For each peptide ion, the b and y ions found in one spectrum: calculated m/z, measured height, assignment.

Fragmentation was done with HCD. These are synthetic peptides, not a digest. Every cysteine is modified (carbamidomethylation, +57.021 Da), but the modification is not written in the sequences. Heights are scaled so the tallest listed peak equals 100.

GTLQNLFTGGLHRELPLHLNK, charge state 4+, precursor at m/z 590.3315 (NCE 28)
'131.08','16' <y2²⁺>;
'147.11','11' <y1>;
'159.08','12' <b2>;
'261.16','16' <y2>;
'272.16','4' <b3>;
'361.22','8' <y6²⁺>;
'374.24','7' <y3>;
'400.22','4' <b4>;
'417.76','3' <y7²⁺>;
'476.28','3' <y12³⁺>;
'495.29','11' <y13³⁺>;
'511.30','6' <y4>;
'514.26','7' <b5>;
'528.97','31' <y14³⁺>;
'577.99','47' <y15³⁺>;
'615.69','15' <y16³⁺>;
'627.35','9' <b6>;
'628.86','8' <y10²⁺>;
'653.70','32' <y17³⁺>;
'696.39','16' <y18³⁺>;
'713.92','11' <y12²⁺>;
'721.44','19' <y6>;
'734.08','16' <y19³⁺>;
'742.43','71' <y13²⁺>;
'762.90','4' <b14²⁺>;
'792.95','100' <y14²⁺>;
'819.44','9' <b15²⁺>;
'866.49','90' <y15²⁺>;
'923.03','17' <y16²⁺>;
'980.05','23' <y17²⁺>;
'1049.58','3' <b19²⁺>

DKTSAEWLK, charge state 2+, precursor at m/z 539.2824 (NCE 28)
'147.11','41' <y1>;
'244.13','43' <b2>;
'260.20','12' <y2>;
'345.18','14' <b3>;
'446.28','8' <y3>;
'481.77','36' <y8²⁺>;
'646.36','18' <y5>;
'733.39','51' <y6>;
'818.37','10' <b7>;
'834.44','100' <y7>;
'931.45','10' <b8>

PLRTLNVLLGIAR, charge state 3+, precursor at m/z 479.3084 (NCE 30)
'175.12','10' <y1>;
'211.14','2' <b2>;
'246.16','4' <y2>;
'265.18','2' <y5²⁺>;
'291.19','1' <b5²⁺>;
'348.21','41' <b6²⁺>;
'359.24','5' <y3>;
'367.25','2' <b3>;
'397.75','27' <b7²⁺>;
'416.26','78' <y4>;
'454.29','3' <b8²⁺>;
'529.35','100' <y5>;
'581.38','4' <b5>;
'613.39','1' <y11²⁺>;
'642.43','29' <y6>;
'669.93','2' <y12²⁺>;
'695.42','51' <b6>;
'741.50','3' <y7>;
'794.49','54' <b7>;
'907.57','19' <b8>

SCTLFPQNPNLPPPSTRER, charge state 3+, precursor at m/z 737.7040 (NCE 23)
'175.12','1' <y1>;
'248.07','12' <b2>;
'349.12','9' <b3>;
'421.73','1' <y7²⁺>;
'462.20','8' <b4>;
'470.25','6' <y8²⁺>;
'609.27','9' <b5>;
'632.34','4' <y11²⁺>;
'689.37','2' <y12²⁺>;
'753.39','1' <y13²⁺>;
'801.92','100' <y14²⁺>;
'875.46','43' <y15²⁺>;
'932.00','19' <y16²⁺>;
'982.52','29' <y17²⁺>;
'1272.60','1' <b11>

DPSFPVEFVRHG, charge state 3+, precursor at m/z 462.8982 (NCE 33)
'213.09','12' <b2>;
'234.64','1' <y4²⁺>;
'300.12','12' <b3>;
'308.17','9' <y5²⁺>;
'369.20','12' <y3>;
'372.69','6' <y6²⁺>;
'422.23','9' <y7²⁺>;
'447.19','4' <b4>;
'468.27','18' <y4>;
'470.75','100' <y8²⁺>;
'587.80','5' <b10²⁺>;
'587.80','5' <y10²⁺>;
'615.34','36' <y5>;
'636.33','1' <y11²⁺>;
'643.31','1' <b6>;
'744.38','51' <y6>;
'843.45','17' <y7>;
'940.50','15' <y8>

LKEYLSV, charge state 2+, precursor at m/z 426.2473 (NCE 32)
'118.09','77' <y1>;
'205.12','100' <y2>;
'242.19','18' <b2>;
'318.20','1' <y3>;
'371.23','18' <b3>;
'534.29','28' <b4>;
'647.38','11' <b5>;
'734.41','5' <b6>;
'738.40','13' <y6>

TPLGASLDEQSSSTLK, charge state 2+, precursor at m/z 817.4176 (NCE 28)
'147.11','10' <y1>;
'199.11','34' <b2>;
'260.20','8' <y2>;
'312.19','30' <b3>;
'361.24','7' <y3>;
'369.21','26' <b4>;
'440.25','28' <b5>;
'448.28','10' <y4>;
'527.28','10' <b6>;
'535.31','12' <y5>;
'622.34','25' <y6>;
'633.31','1' <y12²⁺>;
'640.37','6' <b7>;
'661.83','1' <y13²⁺>;
'718.37','15' <y14²⁺>;
'750.40','11' <y7>;
'755.39','9' <b8>;
'766.89','67' <y15²⁺>;
'879.44','26' <y8>;
'884.44','4' <b9>;
'994.47','52' <y9>;
'1012.49','6' <b10>;
'1099.53','2' <b11>;
'1107.55','35' <y10>;
'1194.58','81' <y11>;
'1265.62','29' <y12>;
'1322.64','100' <y13>;
'1435.73','34' <y14>;
'1487.72','1' <b15>

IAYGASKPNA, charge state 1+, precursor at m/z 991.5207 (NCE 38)
'185.13','34' <b2>;
'204.10','24' <y2>;
'301.15','100' <y3>;
'348.19','10' <b3>;
'405.21','24' <b4>;
'429.25','26' <y4>;
'476.25','7' <b5>;
'516.28','4' <y5>;
'563.28','3' <b6>;
'788.43','2' <b8>

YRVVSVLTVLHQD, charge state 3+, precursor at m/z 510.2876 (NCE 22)
'134.04','19' <y1>;
'356.68','23' <y6²⁺>;
'399.16','19' <y3>;
'409.25','19' <b7²⁺>;
'413.23','16' <y7²⁺>;
'459.77','21' <b8²⁺>;
'512.25','61' <y4>;
'605.34','14' <b5>;
'605.35','14' <y11²⁺>;
'611.31','40' <y5>;
'704.41','93' <b6>;
'712.36','100' <y6>;
'817.49','28' <b7>;
'825.45','14' <y7>;
'918.54','13' <b8>

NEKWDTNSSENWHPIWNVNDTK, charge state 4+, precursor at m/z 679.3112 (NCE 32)
'147.11','24' <y1>;
'244.09','26' <b2>;
'248.16','53' <y2>;
'337.15','6' <b5²⁺>;
'363.19','11' <y3>;
'372.19','6' <b3>;
'387.67','5' <b6²⁺>;
'477.23','26' <y4>;
'543.78','17' <y9²⁺>;
'558.27','9' <b4>;
'576.30','17' <y5>;
'612.31','17' <y10²⁺>;
'673.29','26' <b5>;
'690.34','25' <y6>;
'705.35','5' <y11²⁺>;
'762.37','20' <y12²⁺>;
'774.34','17' <b6>;
'826.89','26' <y13²⁺>;
'870.41','28' <y14²⁺>;
'876.42','29' <y7>;
'888.38','8' <b7>;
'913.93','26' <y15²⁺>;
'970.95','6' <y16²⁺>;
'989.51','8' <y8>;
'1062.45','5' <b9>;
'1086.56','100' <y9>;
'1223.62','11' <y10>

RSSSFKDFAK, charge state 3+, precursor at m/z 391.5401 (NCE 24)
'147.11','92' <y1>;
'166.09','1' <b3²⁺>;
'183.11','2' <y3²⁺>;
'218.15','17' <y2>;
'240.63','1' <y4²⁺>;
'244.14','3' <b2>;
'304.67','21' <y5²⁺>;
'331.17','11' <b3>;
'347.19','4' <b6²⁺>;
'365.22','48' <y3>;
'378.21','17' <y6²⁺>;
'404.70','100' <b7²⁺>;
'418.20','84' <b4>;
'421.72','2' <y7²⁺>;
'478.24','44' <b8²⁺>;
'480.25','95' <y4>;
'508.76','3' <y9²⁺>;
'513.75','47' <b9²⁺>;
'565.27','90' <b5>;
'608.34','44' <y5>;
'693.37','12' <b6>;
'755.41','5' <y6>;
'808.39','9' <b7>;
'1016.50','1' <y9>